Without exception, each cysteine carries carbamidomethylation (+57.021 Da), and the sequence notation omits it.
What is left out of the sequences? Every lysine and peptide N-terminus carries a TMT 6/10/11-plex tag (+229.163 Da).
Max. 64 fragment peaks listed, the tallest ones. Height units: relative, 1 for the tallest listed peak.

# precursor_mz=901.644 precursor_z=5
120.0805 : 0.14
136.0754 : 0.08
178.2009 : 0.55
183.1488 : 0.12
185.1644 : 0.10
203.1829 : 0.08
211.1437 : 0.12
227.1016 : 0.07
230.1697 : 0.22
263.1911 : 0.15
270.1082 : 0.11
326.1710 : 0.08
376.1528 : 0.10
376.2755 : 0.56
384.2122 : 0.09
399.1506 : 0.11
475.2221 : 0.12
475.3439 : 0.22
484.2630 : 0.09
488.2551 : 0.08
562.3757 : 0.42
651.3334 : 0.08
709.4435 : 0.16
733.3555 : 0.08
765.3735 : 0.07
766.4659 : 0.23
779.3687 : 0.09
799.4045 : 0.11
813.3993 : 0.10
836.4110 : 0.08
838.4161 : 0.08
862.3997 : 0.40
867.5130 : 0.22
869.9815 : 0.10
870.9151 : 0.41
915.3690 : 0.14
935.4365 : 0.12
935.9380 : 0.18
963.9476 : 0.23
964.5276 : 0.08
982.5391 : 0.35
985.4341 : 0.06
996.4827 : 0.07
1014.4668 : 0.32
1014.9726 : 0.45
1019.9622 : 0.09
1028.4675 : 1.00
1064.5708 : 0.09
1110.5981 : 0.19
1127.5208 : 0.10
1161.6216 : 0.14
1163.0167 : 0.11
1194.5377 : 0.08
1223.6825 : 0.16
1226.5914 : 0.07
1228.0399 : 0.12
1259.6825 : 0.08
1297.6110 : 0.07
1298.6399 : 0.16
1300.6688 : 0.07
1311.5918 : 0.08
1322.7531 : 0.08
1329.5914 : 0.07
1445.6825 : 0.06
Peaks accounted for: b17^2+ = 1028.47 | y1 = 376.28 | y3 = 562.38 | b14^2+ = 870.92 | b6 = 862.40 | y7 = 982.54 | b16^2+ = 963.95 | y5 = 766.47 | cleaved tag = 230.17 | y2 = 475.34 | y6 = 867.51 | y8 = 1110.60 | b15^2+ isotope = 935.94 | y4 = 709.44 | y9 = 1223.68 | immonium F = 120.08 | b15^2+ = 935.44 | int(PGD) = 270.11 | int(EPGD) = 399.15 | b20^2+ = 1163.02 | b13^2+ = 813.40 | b17-NH3^2+ = 1019.96 | y10 = 1322.75 | b2 = 488.26 | b5 = 733.36 | y7-H2O = 964.53 | int(EP) = 227.10
Peptide candidates:
1) EEGTSEPPRENGLDEGEPGDETTGQEVIVIQDTGFSVK: 99%
Modifications: only the fixed ones
Elemental formula: C185[13C]8H305N47[15N]2O74
Matched intensity: 58%
Bonds covered: 19 of 37
Organism: Mus musculus
Neutral mass: 4503.184 Da

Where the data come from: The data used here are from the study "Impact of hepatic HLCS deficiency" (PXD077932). Organism(s): Mus musculus. The sample: run type: fraction series; material: liver; genotype: Hlcs floxed; time: 24 h fasted; tmt mix: eGFP-injected control and iCre-injected Hlcs liver knockout; fraction: 22. The protein sample was treated with trypsin for digestion. For these measurements the instrument was Orbitrap Fusion Lumos and fragmentation was done by HCD.